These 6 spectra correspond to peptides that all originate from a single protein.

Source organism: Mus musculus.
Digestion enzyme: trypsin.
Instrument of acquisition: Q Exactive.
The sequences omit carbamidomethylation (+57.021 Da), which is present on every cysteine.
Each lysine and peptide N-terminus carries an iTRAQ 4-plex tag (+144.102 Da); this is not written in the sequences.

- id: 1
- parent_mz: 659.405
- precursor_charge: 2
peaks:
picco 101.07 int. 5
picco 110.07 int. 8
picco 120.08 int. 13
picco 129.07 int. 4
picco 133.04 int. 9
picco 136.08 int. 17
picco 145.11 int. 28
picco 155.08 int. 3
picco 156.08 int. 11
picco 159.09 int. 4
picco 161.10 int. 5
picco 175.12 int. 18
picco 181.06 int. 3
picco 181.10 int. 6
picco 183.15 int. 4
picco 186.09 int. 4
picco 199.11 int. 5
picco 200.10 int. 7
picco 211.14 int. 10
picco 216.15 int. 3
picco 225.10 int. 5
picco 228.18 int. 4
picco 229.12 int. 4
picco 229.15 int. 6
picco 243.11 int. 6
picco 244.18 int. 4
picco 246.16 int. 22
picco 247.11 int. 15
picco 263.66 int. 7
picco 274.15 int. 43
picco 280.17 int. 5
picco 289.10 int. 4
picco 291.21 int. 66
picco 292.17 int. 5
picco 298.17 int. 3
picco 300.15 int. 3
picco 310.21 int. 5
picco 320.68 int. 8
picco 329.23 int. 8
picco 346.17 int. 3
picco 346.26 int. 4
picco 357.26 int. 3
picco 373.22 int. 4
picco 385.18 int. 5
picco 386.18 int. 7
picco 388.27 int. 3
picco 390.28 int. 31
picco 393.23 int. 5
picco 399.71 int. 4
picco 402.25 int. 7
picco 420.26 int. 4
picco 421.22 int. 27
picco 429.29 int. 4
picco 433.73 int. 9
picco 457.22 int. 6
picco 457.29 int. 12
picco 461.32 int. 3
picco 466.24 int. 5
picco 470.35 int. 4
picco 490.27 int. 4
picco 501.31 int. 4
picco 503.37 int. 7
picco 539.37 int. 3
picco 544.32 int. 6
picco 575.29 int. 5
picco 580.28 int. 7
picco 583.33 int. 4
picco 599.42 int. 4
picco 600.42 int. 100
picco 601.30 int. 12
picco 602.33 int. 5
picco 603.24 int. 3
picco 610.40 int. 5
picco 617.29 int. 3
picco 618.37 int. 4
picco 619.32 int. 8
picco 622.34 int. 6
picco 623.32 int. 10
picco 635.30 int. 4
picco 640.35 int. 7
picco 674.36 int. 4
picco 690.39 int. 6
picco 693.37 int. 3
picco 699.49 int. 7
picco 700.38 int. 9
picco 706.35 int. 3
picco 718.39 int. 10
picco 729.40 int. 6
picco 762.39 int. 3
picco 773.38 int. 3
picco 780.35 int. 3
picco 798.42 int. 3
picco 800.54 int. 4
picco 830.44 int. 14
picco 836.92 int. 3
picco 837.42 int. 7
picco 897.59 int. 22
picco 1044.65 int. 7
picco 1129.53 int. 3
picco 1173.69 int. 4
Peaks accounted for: 120.08 is immonium F, 145.11 is whole tag, 181.10 is int. PT-H2O, 183.15 is int. PL-CO, 199.11 is int. PT, 211.14 is int. PL, 246.16 is a1, 274.15 is b1, 280.17 is int. PTV-H2O, 291.21 is y1, 298.17 is int. PTV, 310.21 is int. VPL, 346.17 is int. FPT, 390.28 is y2, 393.23 is a2, 421.22 is b2, 490.27 is a3, 503.37 is y3, 600.42 is y4, 619.32 is b4, 690.39 is a5, 699.49 is y5, 700.38 is b5-H2O, 718.39 is b5, 800.54 is y6, 897.59 is y7, 1044.65 is y8
Top candidate: EFPTVPLVK
Match confidence: 0.99

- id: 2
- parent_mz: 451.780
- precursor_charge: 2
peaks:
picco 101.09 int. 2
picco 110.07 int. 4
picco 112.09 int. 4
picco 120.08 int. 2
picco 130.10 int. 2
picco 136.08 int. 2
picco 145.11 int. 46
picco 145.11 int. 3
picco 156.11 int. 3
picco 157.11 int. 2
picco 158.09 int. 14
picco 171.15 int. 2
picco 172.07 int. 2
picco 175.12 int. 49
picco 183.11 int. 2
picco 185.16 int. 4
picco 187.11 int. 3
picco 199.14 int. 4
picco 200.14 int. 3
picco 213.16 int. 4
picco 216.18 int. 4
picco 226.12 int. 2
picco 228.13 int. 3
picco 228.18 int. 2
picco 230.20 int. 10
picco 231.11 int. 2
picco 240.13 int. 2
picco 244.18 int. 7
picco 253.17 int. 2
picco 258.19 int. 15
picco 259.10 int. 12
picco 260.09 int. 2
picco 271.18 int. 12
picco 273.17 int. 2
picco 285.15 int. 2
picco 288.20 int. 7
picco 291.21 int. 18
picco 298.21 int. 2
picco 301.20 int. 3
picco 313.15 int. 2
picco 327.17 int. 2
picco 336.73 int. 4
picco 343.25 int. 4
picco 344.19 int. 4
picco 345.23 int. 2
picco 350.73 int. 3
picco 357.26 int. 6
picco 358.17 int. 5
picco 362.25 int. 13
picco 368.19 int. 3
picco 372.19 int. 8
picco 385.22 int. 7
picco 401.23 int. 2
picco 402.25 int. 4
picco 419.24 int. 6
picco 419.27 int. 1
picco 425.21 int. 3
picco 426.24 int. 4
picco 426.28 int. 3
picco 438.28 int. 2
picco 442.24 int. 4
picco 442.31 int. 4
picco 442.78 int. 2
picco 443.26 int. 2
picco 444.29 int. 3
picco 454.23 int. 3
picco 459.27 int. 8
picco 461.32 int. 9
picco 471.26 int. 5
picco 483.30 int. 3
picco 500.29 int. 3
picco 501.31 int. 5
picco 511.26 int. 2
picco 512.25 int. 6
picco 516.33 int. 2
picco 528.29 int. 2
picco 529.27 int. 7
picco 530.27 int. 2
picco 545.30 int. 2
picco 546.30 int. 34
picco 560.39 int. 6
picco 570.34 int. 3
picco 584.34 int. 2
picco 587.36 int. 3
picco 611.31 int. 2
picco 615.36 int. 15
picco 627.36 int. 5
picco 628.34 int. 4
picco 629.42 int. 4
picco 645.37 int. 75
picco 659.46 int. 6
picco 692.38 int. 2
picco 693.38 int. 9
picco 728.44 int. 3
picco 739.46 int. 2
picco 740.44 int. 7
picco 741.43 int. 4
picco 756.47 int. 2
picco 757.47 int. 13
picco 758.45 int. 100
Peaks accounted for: 112.09 is immonium R-NH3, 145.11 is whole tag, 157.11 is y1-H2O, 158.09 is y1-NH3, 172.07 is int. GN, 175.12 is y1, 187.11 is int. VS, 200.14 is int. NL-CO, 228.13 is int. NL, 230.20 is a1, 258.19 is b1, 259.10 is int. SGN, 271.18 is y2-NH3, 285.15 is int. GNL, 288.20 is y2, 357.26 is b2, 358.17 is int. VSGN, 372.19 is int. SGNL, 385.22 is y3-NH3, 402.25 is y3, 426.28 is b3-H2O, 442.24 is y4-NH3, 442.78 is precursor-H2O++, 444.29 is b3, 459.27 is y4, 483.30 is b4-H2O, 501.31 is b4, 528.29 is y5-H2O, 529.27 is y5-NH3, 546.30 is y5, 587.36 is a5, 615.36 is b5, 627.36 is y6-H2O, 628.34 is y6-NH3, 645.37 is y6, 728.44 is b6
Top candidate: IVSGNLR
Match confidence: 0.99

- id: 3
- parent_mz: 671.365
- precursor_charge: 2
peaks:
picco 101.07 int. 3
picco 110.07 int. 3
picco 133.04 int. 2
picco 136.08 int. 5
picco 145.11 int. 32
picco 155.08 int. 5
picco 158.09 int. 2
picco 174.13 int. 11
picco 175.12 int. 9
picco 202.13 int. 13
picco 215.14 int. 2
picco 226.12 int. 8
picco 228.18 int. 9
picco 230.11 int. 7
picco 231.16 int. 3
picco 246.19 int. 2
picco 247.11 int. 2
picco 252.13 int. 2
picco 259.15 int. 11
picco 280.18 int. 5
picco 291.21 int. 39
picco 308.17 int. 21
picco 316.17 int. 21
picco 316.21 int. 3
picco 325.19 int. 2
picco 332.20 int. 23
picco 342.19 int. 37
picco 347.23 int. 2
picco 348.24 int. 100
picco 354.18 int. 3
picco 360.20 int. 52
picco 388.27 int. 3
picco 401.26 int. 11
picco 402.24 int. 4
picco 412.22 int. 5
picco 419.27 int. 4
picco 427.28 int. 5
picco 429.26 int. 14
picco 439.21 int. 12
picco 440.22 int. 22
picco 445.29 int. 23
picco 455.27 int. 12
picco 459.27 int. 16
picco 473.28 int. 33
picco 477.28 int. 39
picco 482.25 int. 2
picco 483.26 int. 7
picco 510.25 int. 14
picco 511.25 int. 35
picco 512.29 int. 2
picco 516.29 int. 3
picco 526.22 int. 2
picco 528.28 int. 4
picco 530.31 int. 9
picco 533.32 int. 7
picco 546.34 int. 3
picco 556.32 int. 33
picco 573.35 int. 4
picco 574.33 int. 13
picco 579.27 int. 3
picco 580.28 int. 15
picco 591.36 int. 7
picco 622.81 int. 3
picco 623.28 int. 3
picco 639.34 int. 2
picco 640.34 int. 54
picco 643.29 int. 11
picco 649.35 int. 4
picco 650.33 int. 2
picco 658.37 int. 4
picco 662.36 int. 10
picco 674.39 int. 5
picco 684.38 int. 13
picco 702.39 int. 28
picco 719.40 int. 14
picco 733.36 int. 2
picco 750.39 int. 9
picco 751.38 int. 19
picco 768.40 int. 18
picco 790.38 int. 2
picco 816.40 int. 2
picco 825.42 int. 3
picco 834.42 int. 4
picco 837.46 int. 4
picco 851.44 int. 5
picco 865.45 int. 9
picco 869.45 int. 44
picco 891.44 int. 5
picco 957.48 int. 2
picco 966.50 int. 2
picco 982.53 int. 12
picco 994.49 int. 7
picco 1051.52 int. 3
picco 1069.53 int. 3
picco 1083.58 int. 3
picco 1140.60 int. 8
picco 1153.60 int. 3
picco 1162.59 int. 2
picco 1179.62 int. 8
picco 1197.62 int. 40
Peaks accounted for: 101.07 is immonium Q, 136.08 is immonium Y, 145.11 is whole tag, 174.13 is a1, 202.13 is b1, 215.14 is int. TL, 230.11 is int. TQ, 231.16 is a2, 259.15 is b2, 291.21 is y1, 332.20 is a3, 342.19 is b3-H2O, 348.24 is y2, 360.20 is b3, 445.29 is a4, 455.27 is b4-H2O, 459.27 is y3-H2O, 473.28 is b4, 477.28 is y3, 483.26 is y7-NH3++, 546.34 is a5, 556.32 is b5-H2O, 574.33 is b5, 640.34 is y4, 662.36 is precursor-H2O++, 674.39 is a6, 684.38 is b6-H2O, 702.39 is b6, 750.39 is y5-H2O, 751.38 is y5-NH3, 768.40 is y5, 837.46 is a7, 851.44 is y6-H2O, 865.45 is b7, 869.45 is y6, 966.50 is a8, 982.53 is y7, 994.49 is b8, 1051.52 is b9, 1083.58 is y8, 1140.60 is y9
Top candidate: GGTLTQYEGK
Match confidence: 0.99

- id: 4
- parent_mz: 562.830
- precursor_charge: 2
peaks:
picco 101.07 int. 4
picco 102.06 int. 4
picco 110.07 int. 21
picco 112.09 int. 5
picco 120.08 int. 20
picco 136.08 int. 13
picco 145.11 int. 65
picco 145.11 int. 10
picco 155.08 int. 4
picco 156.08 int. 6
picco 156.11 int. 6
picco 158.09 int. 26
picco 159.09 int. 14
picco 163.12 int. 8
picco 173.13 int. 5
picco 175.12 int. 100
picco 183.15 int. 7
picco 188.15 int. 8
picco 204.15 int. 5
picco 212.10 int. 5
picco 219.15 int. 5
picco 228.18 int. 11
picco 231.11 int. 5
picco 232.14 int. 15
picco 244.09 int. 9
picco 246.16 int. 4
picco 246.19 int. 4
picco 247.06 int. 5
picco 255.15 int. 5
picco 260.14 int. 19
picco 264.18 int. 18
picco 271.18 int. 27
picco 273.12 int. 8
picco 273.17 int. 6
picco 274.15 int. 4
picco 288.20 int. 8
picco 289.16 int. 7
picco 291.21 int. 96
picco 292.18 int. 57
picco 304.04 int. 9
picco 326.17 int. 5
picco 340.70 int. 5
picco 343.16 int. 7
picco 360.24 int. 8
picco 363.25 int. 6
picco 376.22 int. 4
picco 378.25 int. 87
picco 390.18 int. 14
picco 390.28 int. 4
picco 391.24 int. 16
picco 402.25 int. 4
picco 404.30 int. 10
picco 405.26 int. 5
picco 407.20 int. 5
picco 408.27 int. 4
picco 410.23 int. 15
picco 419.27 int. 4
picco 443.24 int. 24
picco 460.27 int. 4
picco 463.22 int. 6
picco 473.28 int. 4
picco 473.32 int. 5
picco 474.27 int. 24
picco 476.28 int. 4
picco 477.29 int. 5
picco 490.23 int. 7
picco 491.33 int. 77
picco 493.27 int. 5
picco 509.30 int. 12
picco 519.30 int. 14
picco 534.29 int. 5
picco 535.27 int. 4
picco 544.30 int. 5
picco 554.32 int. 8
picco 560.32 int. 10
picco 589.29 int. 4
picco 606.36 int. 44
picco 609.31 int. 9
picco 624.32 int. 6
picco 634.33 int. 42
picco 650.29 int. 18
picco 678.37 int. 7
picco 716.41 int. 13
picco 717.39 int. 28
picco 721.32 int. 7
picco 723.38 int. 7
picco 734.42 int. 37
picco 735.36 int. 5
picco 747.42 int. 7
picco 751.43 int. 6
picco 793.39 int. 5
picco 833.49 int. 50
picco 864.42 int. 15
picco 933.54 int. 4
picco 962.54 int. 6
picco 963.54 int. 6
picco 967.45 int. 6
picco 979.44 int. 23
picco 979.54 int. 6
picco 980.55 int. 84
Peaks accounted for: 101.07 is immonium Q, 120.08 is immonium F, 145.11 is whole tag, 244.09 is int. QD, 264.18 is a1, 291.21 is y1, 292.18 is b1, 343.16 is int. VQD, 360.24 is y2-H2O, 363.25 is a2, 378.25 is y2, 391.24 is b2, 473.32 is y3-H2O, 491.33 is y3, 519.30 is b3, 554.32 is precursor-NH3++, 606.36 is y4, 634.33 is b4, 716.41 is y5-H2O, 717.39 is y5-NH3, 734.42 is y5, 747.42 is b5, 833.49 is y6
Top candidate: FVQDLSK
Match confidence: 0.99

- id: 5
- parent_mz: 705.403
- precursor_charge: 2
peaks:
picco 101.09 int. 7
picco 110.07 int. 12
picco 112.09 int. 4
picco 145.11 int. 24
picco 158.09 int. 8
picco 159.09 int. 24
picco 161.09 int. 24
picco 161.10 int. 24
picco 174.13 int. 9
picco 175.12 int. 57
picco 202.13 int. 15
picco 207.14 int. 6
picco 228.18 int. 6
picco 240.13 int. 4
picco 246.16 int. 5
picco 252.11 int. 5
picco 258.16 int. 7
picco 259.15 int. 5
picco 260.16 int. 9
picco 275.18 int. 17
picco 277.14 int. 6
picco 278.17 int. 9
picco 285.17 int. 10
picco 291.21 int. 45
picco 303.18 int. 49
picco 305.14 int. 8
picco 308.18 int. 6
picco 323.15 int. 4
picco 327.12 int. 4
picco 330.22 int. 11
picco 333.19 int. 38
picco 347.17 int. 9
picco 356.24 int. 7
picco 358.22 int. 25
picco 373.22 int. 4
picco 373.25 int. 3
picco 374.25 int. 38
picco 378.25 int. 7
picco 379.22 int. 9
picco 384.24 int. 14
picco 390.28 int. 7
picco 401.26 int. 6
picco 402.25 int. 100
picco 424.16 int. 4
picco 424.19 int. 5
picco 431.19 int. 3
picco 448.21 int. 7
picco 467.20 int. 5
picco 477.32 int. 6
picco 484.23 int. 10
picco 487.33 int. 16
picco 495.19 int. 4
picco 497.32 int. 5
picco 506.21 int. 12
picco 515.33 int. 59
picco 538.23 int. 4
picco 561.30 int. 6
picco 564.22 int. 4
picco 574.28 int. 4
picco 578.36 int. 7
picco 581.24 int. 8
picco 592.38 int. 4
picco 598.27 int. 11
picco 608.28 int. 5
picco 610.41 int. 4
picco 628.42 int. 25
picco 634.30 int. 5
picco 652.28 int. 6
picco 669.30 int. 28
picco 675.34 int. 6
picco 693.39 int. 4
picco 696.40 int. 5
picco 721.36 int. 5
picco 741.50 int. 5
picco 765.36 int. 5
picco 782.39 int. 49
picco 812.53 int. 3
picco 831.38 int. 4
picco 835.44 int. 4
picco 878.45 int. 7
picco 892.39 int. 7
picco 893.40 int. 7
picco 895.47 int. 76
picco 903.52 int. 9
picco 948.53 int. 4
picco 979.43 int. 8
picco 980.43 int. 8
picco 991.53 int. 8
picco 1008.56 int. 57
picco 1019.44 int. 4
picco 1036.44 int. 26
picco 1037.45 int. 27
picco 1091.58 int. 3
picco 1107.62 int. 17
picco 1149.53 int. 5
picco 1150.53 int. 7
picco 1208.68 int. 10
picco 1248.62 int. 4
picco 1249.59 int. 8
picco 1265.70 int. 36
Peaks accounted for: 110.07 is immonium H, 112.09 is immonium R-NH3, 145.11 is whole tag, 158.09 is y1-NH3, 174.13 is a1, 175.12 is y1, 202.13 is b1, 252.11 is int. NH, 275.18 is a2, 285.17 is b2-H2O, 303.18 is b2, 323.15 is int. ANH, 347.17 is y3, 374.25 is a3, 384.24 is b3-H2O, 402.25 is b3, 424.16 is int. NHGD, 467.20 is y4-NH3, 484.23 is y4, 487.33 is a4, 497.32 is b4-H2O, 515.33 is b4, 581.24 is y5-NH3, 598.27 is y5, 610.41 is b5-H2O, 628.42 is b5, 652.28 is y6-NH3, 669.30 is y6, 696.40 is precursor-H2O++, 741.50 is b6, 765.36 is y7-NH3, 782.39 is y7, 812.53 is b7, 878.45 is y8-NH3, 895.47 is y8, 991.53 is y9-NH3, 1008.56 is y9, 1107.62 is y10, 1208.68 is y11
Top candidate: GTVIIIANHGDR
Match confidence: 0.99

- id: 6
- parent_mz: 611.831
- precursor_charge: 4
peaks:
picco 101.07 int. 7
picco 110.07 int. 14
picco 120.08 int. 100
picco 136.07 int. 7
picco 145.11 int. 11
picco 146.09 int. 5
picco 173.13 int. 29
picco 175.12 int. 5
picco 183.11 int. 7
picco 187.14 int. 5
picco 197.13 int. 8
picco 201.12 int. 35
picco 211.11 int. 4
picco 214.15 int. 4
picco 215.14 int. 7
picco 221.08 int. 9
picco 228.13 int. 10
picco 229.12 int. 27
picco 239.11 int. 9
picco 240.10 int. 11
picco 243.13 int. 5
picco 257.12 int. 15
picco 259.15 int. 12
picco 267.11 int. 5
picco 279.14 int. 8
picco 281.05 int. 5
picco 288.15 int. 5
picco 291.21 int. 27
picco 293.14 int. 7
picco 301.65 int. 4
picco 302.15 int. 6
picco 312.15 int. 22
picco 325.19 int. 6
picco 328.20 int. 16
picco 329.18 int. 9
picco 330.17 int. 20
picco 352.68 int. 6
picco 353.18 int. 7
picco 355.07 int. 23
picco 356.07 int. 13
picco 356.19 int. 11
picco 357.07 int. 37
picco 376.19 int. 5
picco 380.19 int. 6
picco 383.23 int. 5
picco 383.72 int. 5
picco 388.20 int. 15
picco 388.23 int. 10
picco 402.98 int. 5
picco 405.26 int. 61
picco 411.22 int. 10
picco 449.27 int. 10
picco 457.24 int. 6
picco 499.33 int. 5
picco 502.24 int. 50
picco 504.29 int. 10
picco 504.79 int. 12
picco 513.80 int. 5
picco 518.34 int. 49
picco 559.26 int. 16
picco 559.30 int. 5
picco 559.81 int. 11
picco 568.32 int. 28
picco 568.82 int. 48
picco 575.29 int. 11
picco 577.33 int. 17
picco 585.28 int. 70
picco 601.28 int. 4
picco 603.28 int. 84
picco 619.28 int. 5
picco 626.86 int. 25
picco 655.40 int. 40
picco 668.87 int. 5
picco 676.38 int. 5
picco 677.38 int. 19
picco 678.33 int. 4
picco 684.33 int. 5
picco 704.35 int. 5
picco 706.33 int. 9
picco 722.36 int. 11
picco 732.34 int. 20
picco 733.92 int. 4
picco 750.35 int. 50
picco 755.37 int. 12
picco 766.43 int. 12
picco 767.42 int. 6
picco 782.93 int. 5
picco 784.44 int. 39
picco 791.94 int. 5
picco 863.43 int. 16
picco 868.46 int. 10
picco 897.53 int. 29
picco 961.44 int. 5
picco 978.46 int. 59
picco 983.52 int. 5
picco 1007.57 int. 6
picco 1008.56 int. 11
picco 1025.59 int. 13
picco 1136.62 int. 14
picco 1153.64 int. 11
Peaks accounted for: 101.07 is immonium Q, 110.07 is immonium H, 120.08 is immonium F, 145.11 is whole tag, 173.13 is int. TV-CO, 183.11 is int. TV-H2O, 187.14 is int. LT-CO, 197.13 is int. LT-H2O, 201.12 is int. TV, 215.14 is int. LT, 228.13 is int. VQ, 229.12 is int. LD, 239.11 is int. EH-CO, 243.13 is int. IE, 257.12 is int. QQ, 259.15 is b1, 267.11 is int. EH, 291.21 is y1, 312.15 is int. DLT-H2O, 328.20 is y4++, 329.18 is int. TVQ, 330.17 is int. DLT, 356.19 is int. VQQ, 376.19 is int. FLD, 380.19 is int. IEH, 383.72 is y5-H2O++, 388.20 is b2, 388.23 is y2-NH3, 405.26 is y2, 449.27 is y6++, 457.24 is int. TVQQ, 502.24 is b3, 504.29 is y7-H2O++, 504.79 is y7-NH3++, 518.34 is y3, 568.32 is y8-H2O++, 568.82 is y8-NH3++, 575.29 is a4, 577.33 is y8++, 585.28 is b4-H2O, 603.28 is b4, 626.86 is y9++, 655.40 is y4, 668.87 is y10-NH3++, 677.38 is y10++, 722.36 is a5, 732.34 is b5-H2O, 733.92 is y11++, 750.35 is b5, 766.43 is y5-H2O, 782.93 is y12-NH3++, 784.44 is y5, 863.43 is b6, 897.53 is y6, 961.44 is b7-NH3, 978.46 is b7, 1007.57 is y7-H2O, 1008.56 is y7-NH3, 1025.59 is y7, 1136.62 is y8-NH3, 1153.64 is y8
Top candidate: NENTFLDLTVQQIEHLNK
Match confidence: 0.99

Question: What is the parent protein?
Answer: UTP--glucose-1-phosphate uridylyltransferase (Ugp2, Q91ZJ5).

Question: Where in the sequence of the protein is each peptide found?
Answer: FVQDLSK (4-10), NENTFLDLTVQQIEHLNK (134-151), GGTLTQYEGK (292-301), EFPTVPLVK (423-431), GTVIIIANHGDR (474-485), IVSGNLR (498-504).

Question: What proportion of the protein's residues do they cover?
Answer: The covered part amounts to 63 of 508 residues (12%).